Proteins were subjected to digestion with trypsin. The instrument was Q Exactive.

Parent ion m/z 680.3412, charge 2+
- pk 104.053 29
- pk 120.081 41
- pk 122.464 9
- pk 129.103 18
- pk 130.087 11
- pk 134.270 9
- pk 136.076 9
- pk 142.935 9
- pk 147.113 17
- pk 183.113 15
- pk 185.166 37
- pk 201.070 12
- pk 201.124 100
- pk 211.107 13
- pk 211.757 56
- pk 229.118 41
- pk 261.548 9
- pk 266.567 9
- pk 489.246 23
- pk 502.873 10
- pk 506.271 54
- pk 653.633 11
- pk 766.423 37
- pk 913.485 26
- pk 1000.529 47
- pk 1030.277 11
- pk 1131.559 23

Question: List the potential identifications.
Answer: EVMSFFLPSFR (99%)

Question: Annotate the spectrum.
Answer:
104.05 → imm(M)
120.08 → imm(F)
201.12 → a_2
211.11 → b_2-H2O
229.12 → b_2
489.25 → y_4-NH3
506.27 → y_4
766.42 → y_6
913.49 → y_7
1000.53 → y_8
1131.56 → y_9

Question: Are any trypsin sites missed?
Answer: No missed cleavages.

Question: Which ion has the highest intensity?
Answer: mz=201.124; ion=a_2; description=the first 2 residues (EV), charge 1+, minus CO